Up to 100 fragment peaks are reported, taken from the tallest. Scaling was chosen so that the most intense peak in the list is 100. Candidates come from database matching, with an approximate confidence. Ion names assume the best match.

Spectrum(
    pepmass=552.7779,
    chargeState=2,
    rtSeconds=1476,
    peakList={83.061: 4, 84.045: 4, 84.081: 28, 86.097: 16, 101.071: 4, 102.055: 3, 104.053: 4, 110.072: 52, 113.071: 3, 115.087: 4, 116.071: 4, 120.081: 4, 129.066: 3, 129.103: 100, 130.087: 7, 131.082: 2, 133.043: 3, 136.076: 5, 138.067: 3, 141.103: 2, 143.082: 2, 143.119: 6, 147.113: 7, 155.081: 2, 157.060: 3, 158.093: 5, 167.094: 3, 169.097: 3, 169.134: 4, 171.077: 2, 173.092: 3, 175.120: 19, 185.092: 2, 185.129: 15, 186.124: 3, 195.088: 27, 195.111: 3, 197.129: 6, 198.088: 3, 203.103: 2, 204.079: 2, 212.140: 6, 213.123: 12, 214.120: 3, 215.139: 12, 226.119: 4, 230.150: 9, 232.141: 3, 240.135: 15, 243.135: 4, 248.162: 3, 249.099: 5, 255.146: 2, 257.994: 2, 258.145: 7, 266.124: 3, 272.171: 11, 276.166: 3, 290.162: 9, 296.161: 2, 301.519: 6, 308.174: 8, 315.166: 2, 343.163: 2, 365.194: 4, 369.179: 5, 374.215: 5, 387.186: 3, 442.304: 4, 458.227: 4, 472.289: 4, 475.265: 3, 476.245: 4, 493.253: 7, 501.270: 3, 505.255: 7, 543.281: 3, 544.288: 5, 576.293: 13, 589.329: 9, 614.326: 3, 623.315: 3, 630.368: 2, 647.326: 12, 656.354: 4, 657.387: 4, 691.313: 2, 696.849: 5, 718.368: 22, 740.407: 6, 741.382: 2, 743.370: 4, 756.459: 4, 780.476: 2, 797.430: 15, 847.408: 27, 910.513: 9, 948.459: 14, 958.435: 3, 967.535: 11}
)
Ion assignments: 175.120 (y1), 232.141 (y2), 374.215 (y4), 505.255 (y5), 576.293 (y6), 647.326 (y7), 718.368 (y8), 847.408 (y9), 948.459 (y10), 258.145 (b2), 387.186 (b3), 458.227 (b4), 158.093 (y1-NH3), 240.135 (b2-H2O), 369.179 (b3-H2O), 129.103 (a1), 230.150 (a2), 214.120 (AAA internal), 343.163 (EAAA internal), 84.045 (immonium E-H2O), 102.055 (immonium E), 104.053 (immonium M)
Peptide candidates:
1. (+57.02)-VTEAAAMAAGR [85%]
2. anything else [15%]
Mods: carbamidomethylation on the N-terminus
Molecular formula: C44H77N15O16S
Precursor mass error: +1.7 ppm
Bond coverage: 9 of 10
From protein: Fructose-1,6-bisphosphatase (glpX, A0ABY6IAY5)
Position in protein: 28-38
Observed mass: 1103.541 Da

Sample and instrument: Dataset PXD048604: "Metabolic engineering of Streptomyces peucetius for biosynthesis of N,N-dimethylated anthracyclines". Derived from Streptomyces peucetius subsp. caesius. The sample was digested using trypsin. Precursors were fragmented using HCD; instrument: Q Exactive HF.